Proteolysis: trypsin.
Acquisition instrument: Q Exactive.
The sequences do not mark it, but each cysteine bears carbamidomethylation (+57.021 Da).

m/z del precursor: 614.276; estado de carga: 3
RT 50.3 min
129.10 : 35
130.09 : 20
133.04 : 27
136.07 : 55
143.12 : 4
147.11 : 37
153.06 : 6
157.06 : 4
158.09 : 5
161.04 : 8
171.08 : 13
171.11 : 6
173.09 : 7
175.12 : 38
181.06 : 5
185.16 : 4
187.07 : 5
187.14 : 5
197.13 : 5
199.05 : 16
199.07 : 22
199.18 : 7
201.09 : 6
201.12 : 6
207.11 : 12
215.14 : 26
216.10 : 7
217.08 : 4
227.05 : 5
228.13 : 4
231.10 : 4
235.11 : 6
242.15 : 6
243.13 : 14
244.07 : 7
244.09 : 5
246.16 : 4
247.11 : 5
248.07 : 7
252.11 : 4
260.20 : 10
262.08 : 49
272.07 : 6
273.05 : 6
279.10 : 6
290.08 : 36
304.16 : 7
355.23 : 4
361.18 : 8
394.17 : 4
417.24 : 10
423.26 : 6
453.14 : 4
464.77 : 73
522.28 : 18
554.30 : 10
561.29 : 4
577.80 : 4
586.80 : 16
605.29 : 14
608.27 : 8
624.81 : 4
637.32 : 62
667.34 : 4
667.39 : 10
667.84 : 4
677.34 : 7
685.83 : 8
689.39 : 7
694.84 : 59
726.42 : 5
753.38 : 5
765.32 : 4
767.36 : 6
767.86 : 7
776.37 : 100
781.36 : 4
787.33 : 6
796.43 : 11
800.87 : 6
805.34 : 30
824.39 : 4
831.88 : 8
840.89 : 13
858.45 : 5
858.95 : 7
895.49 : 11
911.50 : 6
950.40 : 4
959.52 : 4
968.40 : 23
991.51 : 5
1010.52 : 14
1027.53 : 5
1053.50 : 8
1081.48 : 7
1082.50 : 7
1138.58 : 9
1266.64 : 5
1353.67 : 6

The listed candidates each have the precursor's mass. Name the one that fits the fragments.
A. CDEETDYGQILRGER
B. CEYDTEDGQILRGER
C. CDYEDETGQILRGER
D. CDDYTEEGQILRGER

Answer: B (CEYDTEDGQILRGER). Per candidate, the matched b and y ions number 5 for A, 12 for B, 6 for C and 5 for D.

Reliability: 0.99
Interpreted peaks:
  133.04 a1
  136.07 imm(Y)
  158.09 y1-NH3
  175.12 y1
  187.07 int GE
  199.07 int DT-H2O
  217.08 int DT
  231.10 int TE
  242.15 int QI
  262.08 a2
  272.07 b2-H2O
  279.10 int YD
  290.08 b2
  304.16 y2
  355.23 int QIL
  361.18 y3
  453.14 b3
  464.77 y8++
  522.28 y9++
  577.80 y10-H2O++
  586.80 y10++
  608.27 prec-H2O+++
  637.32 y11++
  685.83 y12-H2O++
  694.84 y12++
  726.42 y6-NH3
  767.36 y13-H2O++
  767.86 y13-NH3++
  776.37 y13++
  831.88 y14-H2O++
  840.89 y14++
  911.50 y8-NH3